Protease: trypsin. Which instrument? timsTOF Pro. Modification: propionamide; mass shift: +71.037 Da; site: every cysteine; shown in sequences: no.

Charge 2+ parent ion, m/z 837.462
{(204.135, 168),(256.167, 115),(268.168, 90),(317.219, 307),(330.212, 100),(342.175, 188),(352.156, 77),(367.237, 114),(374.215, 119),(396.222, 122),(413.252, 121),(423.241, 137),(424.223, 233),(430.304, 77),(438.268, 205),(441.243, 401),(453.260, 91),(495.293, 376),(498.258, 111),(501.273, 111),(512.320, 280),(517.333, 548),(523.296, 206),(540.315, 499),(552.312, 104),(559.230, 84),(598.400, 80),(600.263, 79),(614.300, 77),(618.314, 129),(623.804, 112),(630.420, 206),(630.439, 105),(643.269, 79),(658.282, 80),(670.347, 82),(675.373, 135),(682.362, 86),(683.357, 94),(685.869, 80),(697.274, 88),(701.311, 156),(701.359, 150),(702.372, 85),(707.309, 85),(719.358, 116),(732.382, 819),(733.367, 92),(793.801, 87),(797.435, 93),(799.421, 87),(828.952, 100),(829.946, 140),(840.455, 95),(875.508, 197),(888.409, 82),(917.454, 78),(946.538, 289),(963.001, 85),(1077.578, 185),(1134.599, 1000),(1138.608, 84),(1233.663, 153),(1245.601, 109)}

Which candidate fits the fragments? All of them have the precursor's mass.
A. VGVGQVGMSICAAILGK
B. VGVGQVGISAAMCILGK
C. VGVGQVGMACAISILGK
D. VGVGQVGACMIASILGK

C fits best. Matched fragment ions of the b and y series: 10 for A, 9 for B, 14 for C and 10 for D.

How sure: firm
Assignments: 204.14 = y2 | 256.17 = b3 | 317.22 = y3 | 342.18 = int GVGQ | 413.25 = a5 | 423.24 = b5-H2O | 424.22 = b5-NH3 | 430.30 = y4 | 441.24 = b5 | 512.32 = a6 | 517.33 = y5 | 523.30 = b6-NH3 | 540.32 = b6 | 630.42 = y6 | 701.36 = y14-NH3++ | 799.42 = b9 | 828.95 = precursor-NH3++ | 875.51 = y8 | 946.54 = y9 | 1077.58 = y10 | 1134.60 = y11 | 1233.66 = y12